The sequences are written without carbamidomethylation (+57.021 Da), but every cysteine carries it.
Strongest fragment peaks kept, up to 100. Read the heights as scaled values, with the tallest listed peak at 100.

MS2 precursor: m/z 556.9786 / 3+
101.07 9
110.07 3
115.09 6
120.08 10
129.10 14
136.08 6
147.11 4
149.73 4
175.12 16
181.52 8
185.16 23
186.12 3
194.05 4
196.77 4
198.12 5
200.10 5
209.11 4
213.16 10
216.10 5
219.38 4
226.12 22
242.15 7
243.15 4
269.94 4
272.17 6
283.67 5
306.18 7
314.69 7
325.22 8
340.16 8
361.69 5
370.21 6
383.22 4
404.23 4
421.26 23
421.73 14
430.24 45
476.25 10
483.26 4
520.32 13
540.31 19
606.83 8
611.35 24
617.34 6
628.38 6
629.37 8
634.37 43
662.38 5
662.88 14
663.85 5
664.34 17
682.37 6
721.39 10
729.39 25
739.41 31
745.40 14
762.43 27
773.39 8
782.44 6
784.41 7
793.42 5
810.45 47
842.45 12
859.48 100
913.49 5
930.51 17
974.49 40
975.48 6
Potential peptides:
#1 KPVSQAQAPQNVFVR 99%
Modified residues: none
Monoisotopic mass: 1667.9107 Da
Mass error: +1.9 ppm
Cleavages seen: 10 of 14
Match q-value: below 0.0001
Protein match: Acetyl-CoA carboxylase ACC1 (ACC1, S8FE00)
Protein's organism: Toxoplasma gondii
Assignments: y1 175.12, y3 421.26, y4 520.32, y5 634.37, y6 762.43, y7 859.48, y7^2+ 430.24, y8 930.51, b3 325.22, b5 540.31, b6 611.35, b6^2+ 306.18, b7 739.41, b7^2+ 370.21, b8 810.45, y3-NH3 404.23, y5-NH3 617.34, y6-NH3 745.40, y7-NH3 842.45, y7-NH3^2+ 421.73, y8-NH3 913.49, y12-H2O^2+ 663.85, y12-NH3^2+ 664.34, b7-NH3^2+ 361.69, b8-NH3 793.42, int(PQ-CO) 198.12, int(QA) 200.10, int(SQ) 216.10, int(PQ) 226.12, int(PQN) 340.16, int(PVSQA) 483.26, immonium Q 101.07, immonium F 120.08

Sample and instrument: Origin (species): Toxoplasma gondii ME49. Peptides were generated by digestion with trypsin. Tandem mass spectra were obtained on Orbitrap Eclipse.